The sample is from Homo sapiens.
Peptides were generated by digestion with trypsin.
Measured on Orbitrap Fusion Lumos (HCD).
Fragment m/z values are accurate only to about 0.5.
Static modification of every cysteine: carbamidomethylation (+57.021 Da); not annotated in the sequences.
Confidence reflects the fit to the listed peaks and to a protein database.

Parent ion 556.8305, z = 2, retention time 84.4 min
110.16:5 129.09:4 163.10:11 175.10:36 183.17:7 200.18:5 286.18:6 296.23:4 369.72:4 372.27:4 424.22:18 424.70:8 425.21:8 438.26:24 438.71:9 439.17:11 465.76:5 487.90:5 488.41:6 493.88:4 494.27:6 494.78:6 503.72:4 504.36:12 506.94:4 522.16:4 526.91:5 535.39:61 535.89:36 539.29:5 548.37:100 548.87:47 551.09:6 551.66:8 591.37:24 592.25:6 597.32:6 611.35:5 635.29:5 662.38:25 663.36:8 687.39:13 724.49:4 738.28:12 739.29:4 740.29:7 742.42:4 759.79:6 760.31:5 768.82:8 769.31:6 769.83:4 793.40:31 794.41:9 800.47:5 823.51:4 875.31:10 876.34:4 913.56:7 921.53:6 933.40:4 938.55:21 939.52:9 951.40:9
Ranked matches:
- (carb)-RLLGQIVDR: 0.65
Precursor neutral mass: 1111.646 Da
Fragment matches: 175.10 y_1, 938.55 b_8, 687.39 y_6, 939.52 b_8 M+1, 913.56 y_8, 921.53 b_8-NH3, 611.35 b_5, 200.18 b_1, 800.47 y_7, 724.49 b_6, 296.23 b_2-NH3, 372.27 y_3-NH3, 823.51 b_7